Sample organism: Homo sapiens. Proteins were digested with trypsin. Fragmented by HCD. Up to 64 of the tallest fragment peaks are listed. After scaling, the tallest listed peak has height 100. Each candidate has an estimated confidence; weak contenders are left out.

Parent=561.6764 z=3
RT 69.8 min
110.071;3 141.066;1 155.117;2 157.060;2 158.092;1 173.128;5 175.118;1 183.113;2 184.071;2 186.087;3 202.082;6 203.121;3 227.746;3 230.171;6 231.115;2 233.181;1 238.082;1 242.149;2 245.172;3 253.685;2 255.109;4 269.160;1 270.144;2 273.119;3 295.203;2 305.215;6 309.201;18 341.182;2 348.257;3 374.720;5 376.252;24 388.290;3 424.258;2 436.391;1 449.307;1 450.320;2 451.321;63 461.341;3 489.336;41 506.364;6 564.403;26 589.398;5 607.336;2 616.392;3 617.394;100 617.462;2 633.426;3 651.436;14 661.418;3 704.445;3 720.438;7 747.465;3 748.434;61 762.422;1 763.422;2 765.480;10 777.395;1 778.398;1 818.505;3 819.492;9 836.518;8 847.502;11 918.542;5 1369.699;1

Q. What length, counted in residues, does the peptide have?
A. It has 10 residues.

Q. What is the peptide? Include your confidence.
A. (tmtpro)-AIQMVANSLK(tmtpro)
Est. probability: 0.99

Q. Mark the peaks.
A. 451.321 y1; 564.403 y2; 651.436 y3; 765.480 y4; 836.518 y5; 376.252 b1; 489.336 b2; 617.394 b3; 748.434 b4; 847.502 b5; 918.542 b6; 633.426 y3-H2O; 747.465 y4-H2O; 818.505 y5-H2O; 819.492 y5-NH3; 348.257 a1; 461.341 a2; 589.398 a3; 720.438 a4; 158.092 internal AN-CO; 184.071 internal NS-H2O; 186.087 internal AN; 202.082 internal NS; 203.121 internal MV-CO; 231.115 internal MV; 242.149 internal IQ; 255.109 internal ANS-H2O; 273.119 internal ANS; 305.215 whole tag

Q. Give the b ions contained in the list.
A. b1, b2, b3, b4, b5 and b6.